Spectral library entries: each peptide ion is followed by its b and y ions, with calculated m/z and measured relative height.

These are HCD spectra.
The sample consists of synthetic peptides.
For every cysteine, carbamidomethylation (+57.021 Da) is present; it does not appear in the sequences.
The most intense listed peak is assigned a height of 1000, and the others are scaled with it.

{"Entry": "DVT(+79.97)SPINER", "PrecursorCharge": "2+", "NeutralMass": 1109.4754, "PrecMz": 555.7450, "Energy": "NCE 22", "data": [[175.12, 30, "y1"], [215.10, 430, "b2"], [304.16, 40, "y2"], [314.67, 70, "y5^2"], [358.19, 10, "y6^2"], [396.12, 230, "b3"], [418.20, 130, "y3"], [448.70, 30, "y7^2"], [483.15, 110, "b4"], [531.29, 40, "y4"], [628.34, 1000, "y5"], [693.29, 20, "b6"], [715.37, 360, "y6"], [896.39, 540, "y7"]]}

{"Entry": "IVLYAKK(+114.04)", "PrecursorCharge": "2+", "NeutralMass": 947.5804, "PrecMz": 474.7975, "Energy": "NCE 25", "data": [[213.16, 450, "b2"], [261.16, 30, "y1"], [326.24, 70, "b3"], [368.72, 80, "y5^2"], [389.25, 50, "y2"], [418.26, 20, "y6^2"], [460.29, 130, "y3"], [623.35, 300, "y4"], [736.44, 1000, "y5"], [835.50, 110, "y6"]]}

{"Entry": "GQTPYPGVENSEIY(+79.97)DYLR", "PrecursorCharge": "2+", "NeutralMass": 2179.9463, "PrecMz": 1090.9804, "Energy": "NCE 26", "data": [[175.12, 10, "y1"], [186.09, 60, "b2"], [287.14, 110, "b3"], [451.27, 30, "y3"], [547.25, 90, "b5"], [566.29, 20, "y4"], [800.39, 80, "b8"], [817.86, 940, "y13^2"], [899.39, 60, "y14^2"], [922.41, 30, "y6"], [929.44, 20, "b9"], [947.92, 1000, "y15^2"], [998.44, 400, "y16^2"], [1138.48, 30, "y8"], [1252.52, 70, "y9"], [1381.57, 90, "y10"], [1537.66, 30, "y12"], [1634.71, 310, "y13"]]}

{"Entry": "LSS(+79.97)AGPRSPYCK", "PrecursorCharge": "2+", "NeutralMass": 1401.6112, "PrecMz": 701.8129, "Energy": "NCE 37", "data": [[147.11, 570, "y1"], [201.12, 240, "b2"], [307.14, 1000, "y2"], [470.21, 110, "y3"], [482.74, 60, "y8^2"], [518.26, 50, "y9^2"], [567.26, 310, "y4"], [645.27, 140, "y11^2"], [836.37, 80, "b8"], [907.45, 90, "y7"], [964.47, 80, "y8"], [1035.50, 70, "y9"], [1096.48, 120, "b10"], [1202.50, 90, "y10"]]}

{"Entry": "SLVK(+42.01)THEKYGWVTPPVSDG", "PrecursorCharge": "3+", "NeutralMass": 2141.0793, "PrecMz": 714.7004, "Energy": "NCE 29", "data": [[191.07, 910, "y2"], [201.12, 530, "b2"], [278.10, 770, "y3"], [474.22, 140, "y5"], [571.27, 620, "y6"], [686.36, 320, "b11^2"], [708.40, 70, "b6"], [735.89, 270, "b12^2"], [786.41, 1000, "b13^2"], [834.94, 170, "b14^2"], [837.45, 190, "b7"], [883.47, 190, "b15^2"], [933.00, 530, "b16^2"], [976.52, 190, "b17^2"], [1571.82, 320, "b13"]]}

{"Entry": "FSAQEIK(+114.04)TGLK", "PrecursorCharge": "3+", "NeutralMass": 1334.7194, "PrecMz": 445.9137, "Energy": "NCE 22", "data": [[147.11, 120, "y1"], [235.11, 270, "b2"], [260.20, 30, "y2"], [317.22, 130, "y3"], [330.71, 170, "y5^2"], [387.25, 150, "y6^2"], [418.27, 520, "y4"], [434.20, 60, "b4"], [451.77, 40, "y7^2"], [459.74, 30, "b7^2"], [515.80, 160, "y8^2"], [551.32, 730, "y9^2"], [563.25, 320, "b5"], [594.83, 1000, "y10^2"], [660.40, 560, "y5"], [676.33, 80, "b6"], [773.49, 120, "y6"], [902.53, 210, "y7"], [1030.59, 30, "y8"]]}

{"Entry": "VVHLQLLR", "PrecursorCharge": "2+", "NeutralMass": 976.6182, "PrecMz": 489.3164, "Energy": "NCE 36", "data": [[175.12, 270, "y1"], [199.14, 30, "b2"], [288.20, 50, "y2"], [336.20, 260, "b3"], [390.25, 730, "y6^2"], [401.29, 120, "y3"], [439.78, 50, "y7^2"], [449.29, 10, "b4"], [529.35, 590, "y4"], [577.35, 20, "b5"], [642.43, 1000, "y5"], [779.49, 490, "y6"], [878.56, 30, "y7"]]}

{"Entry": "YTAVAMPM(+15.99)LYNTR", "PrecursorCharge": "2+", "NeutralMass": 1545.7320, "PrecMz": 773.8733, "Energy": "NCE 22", "data": [[336.16, 111, "b3"], [435.22, 111, "b4"], [506.26, 167, "b5"], [637.30, 167, "b6"], [692.34, 167, "y12^2"], [910.45, 1000, "y7"], [1041.49, 389, "y8"], [1112.52, 556, "y9"], [1211.59, 56, "y10"], [1282.63, 111, "y11"]]}

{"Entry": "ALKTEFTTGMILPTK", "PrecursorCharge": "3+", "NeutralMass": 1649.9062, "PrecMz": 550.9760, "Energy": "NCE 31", "data": [[147.11, 120, "y1"], [185.13, 130, "b2"], [248.16, 70, "y2"], [286.19, 10, "y5^2"], [313.22, 20, "b3"], [345.21, 1000, "y3"], [351.71, 30, "y6^2"], [396.22, 30, "b7^2"], [414.27, 30, "b4"], [430.75, 30, "y8^2"], [458.30, 390, "y4"], [543.31, 120, "b5"], [571.38, 360, "y5"], [690.38, 170, "b6"], [702.42, 180, "y6"], [733.90, 40, "y13^2"], [759.44, 450, "y7"], [791.43, 80, "b7"], [860.49, 190, "y8"], [949.50, 60, "b9"], [961.54, 20, "y9"], [1080.54, 40, "b10"]]}

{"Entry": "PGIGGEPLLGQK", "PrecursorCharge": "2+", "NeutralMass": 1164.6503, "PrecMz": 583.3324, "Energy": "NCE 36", "data": [[147.11, 130, "y1"], [155.08, 1000, "b2"], [268.17, 150, "b3"], [275.17, 50, "y2"], [325.19, 70, "b4"], [332.19, 370, "y3"], [382.21, 20, "b5"], [445.28, 280, "y4"], [511.25, 170, "b6"], [558.36, 40, "y5"], [608.30, 30, "b7"], [655.41, 680, "y6"], [721.39, 90, "b8"], [784.46, 30, "y7"], [834.47, 20, "b9"], [841.48, 110, "y8"], [891.49, 10, "b10"], [898.50, 550, "y9"], [1011.58, 100, "y10"], [1068.60, 250, "y11"]]}

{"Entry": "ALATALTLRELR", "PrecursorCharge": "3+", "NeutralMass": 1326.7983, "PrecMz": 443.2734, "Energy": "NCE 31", "data": [[175.12, 40, "y1"], [185.13, 140, "b2"], [256.17, 10, "b3"], [288.20, 120, "y2"], [394.24, 10, "y6^2"], [450.78, 30, "y7^2"], [486.30, 80, "y8^2"], [536.83, 270, "y9^2"], [572.35, 1000, "y10^2"], [573.35, 120, "y4"], [628.89, 60, "y11^2"]]}

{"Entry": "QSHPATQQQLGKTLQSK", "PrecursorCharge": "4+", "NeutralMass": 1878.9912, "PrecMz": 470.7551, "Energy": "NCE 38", "data": [[147.11, 400, "y1"], [216.10, 146, "b2"], [234.14, 964, "y2"], [311.65, 36, "b6^2"], [352.72, 18, "y6^2"], [353.16, 236, "b3"], [362.20, 436, "y3"], [375.68, 127, "b7^2"], [381.23, 200, "y7^2"], [437.77, 182, "y8^2"], [450.21, 36, "b4"], [475.29, 527, "y4"], [521.25, 127, "b5"], [576.34, 945, "y5"], [622.29, 291, "b6"], [704.43, 164, "y6"], [750.35, 200, "b7"], [761.45, 1000, "y7"], [874.54, 400, "y8"], [878.41, 36, "b8"], [1002.59, 36, "y9"]]}

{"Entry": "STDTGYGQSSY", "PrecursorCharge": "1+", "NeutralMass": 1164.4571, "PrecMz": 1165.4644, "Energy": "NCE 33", "data": [[182.08, 443, "y1"], [189.09, 258, "b2"], [269.11, 351, "y2"], [304.11, 299, "b3"], [356.15, 536, "y3"], [405.16, 402, "b4"], [462.18, 1000, "b5"], [484.20, 258, "y4"], [541.23, 268, "y5"], [625.25, 845, "b6"], [682.27, 485, "b7"], [704.29, 278, "y6"], [761.31, 227, "y7"], [810.33, 371, "b8"], [862.36, 227, "y8"], [897.36, 247, "b9"]]}

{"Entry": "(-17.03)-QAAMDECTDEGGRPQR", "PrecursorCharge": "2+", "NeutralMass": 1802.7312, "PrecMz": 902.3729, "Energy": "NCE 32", "data": [[175.12, 170, "y1"], [254.11, 20, "b3"], [385.15, 80, "b4"], [457.73, 40, "y8^2"], [500.18, 130, "b5"], [508.25, 30, "y9^2"], [588.26, 210, "y10^2"], [613.35, 20, "y5"], [629.22, 80, "b6"], [652.79, 1000, "y11^2"], [670.37, 110, "y6"], [710.30, 80, "y12^2"], [775.82, 40, "y13^2"], [789.25, 10, "b7"], [799.42, 120, "y7"], [811.34, 30, "y14^2"], [914.44, 20, "y8"], [1175.52, 10, "y10"], [1404.52, 110, "b13"], [1629.63, 30, "b15"]]}